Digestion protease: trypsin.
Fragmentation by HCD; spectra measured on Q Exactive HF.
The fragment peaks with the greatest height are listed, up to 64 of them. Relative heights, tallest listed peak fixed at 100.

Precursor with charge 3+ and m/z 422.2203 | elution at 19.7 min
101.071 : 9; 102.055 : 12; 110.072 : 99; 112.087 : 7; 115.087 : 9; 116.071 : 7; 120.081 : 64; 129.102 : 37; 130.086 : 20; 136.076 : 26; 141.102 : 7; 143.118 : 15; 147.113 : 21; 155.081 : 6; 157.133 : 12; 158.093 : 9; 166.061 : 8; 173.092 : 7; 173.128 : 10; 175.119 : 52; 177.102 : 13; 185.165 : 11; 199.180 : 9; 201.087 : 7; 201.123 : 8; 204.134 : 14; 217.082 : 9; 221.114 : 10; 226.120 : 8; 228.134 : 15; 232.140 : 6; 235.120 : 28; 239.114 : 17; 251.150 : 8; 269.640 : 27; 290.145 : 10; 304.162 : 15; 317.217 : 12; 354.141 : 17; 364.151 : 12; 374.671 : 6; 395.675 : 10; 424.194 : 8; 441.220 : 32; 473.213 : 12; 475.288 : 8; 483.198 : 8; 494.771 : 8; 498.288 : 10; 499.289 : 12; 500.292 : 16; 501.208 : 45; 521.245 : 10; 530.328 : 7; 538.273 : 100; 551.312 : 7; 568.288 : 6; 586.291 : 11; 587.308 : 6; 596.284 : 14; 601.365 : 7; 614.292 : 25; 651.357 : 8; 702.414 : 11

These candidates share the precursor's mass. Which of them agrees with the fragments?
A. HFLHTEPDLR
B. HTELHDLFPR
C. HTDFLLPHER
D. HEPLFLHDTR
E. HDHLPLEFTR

C fits best. Matching b and y ions: 2 for A, 2 for B, 11 for C, 1 for D and 1 for E.

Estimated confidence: 99%
Ion assignments:
ion	m/z
imm(E)	102.055
imm(H)	110.072
imm(R-NH3)	112.087
imm(F)	120.081
y1-NH3	158.093
y1	175.119
int. TD	217.082
y3++	221.114
int. PH	235.120
b2	239.114
y4++	269.640
y2	304.162
b3	354.141
int. TDF	364.151
y3-NH3	424.194
y3	441.220
a4	473.213
b4-H2O	483.198
b4	501.208
y4-NH3	521.245
y4	538.273
b5-H2O	596.284
b5	614.292
y5	651.357